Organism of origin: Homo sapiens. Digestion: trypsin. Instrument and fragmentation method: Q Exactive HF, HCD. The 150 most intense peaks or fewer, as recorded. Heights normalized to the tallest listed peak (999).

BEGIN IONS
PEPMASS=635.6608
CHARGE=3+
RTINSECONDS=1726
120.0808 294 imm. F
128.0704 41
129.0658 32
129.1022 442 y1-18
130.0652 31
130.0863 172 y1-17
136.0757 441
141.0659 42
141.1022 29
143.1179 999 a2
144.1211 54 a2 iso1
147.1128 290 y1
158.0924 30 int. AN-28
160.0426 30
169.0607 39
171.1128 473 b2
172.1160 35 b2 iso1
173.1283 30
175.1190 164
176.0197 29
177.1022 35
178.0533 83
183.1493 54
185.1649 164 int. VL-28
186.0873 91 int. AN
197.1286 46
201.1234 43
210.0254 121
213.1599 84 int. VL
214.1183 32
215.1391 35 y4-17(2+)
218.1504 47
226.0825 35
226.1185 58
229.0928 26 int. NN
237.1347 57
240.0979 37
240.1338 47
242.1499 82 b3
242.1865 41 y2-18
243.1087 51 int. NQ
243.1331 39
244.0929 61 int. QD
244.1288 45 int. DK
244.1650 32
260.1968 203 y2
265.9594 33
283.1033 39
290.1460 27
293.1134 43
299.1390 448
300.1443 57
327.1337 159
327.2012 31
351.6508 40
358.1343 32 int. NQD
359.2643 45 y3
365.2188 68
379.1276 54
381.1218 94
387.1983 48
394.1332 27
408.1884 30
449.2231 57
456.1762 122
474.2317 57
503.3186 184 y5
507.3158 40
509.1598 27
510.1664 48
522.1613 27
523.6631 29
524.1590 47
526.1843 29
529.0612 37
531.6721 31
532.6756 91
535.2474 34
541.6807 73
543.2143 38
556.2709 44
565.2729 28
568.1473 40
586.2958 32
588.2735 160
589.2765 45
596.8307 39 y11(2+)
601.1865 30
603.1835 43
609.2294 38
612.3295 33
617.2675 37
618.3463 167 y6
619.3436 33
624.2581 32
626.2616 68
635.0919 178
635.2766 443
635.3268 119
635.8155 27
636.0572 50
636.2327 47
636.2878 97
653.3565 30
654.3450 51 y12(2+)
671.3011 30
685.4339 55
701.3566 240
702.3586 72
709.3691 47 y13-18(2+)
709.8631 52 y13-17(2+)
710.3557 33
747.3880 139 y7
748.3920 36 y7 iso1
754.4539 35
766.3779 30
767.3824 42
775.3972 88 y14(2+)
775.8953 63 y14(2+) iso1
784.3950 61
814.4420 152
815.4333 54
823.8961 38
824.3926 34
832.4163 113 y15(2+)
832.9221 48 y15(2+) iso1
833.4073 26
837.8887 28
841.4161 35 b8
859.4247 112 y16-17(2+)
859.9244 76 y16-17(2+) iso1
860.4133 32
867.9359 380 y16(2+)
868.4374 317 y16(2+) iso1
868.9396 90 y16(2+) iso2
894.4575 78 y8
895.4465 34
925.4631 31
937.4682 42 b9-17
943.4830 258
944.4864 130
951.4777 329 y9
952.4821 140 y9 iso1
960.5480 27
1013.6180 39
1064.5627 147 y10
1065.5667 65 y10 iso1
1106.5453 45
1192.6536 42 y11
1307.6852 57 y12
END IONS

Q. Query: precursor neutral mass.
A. First m/z − 1.00728, then × 3: 1903.961 Da.

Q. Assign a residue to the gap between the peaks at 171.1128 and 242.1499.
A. It works out to 71.0371, which fits alanine (A) (residue mass 71.0371).

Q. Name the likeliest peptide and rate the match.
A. AVANNQDKLGFEDGSVLK
Confidence: 99%
Alternative assignments: nothing close

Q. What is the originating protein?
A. Ubiquitin carboxyl-terminal hydrolase isozyme L1 (UCHL1, P09936), residues 98 to 115.

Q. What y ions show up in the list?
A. y1, y2, y3, y5, y6, y7, y8, y9, y10, y11, y12, y14, y15 and y16.

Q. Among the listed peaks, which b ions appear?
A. b2, b3 and b8.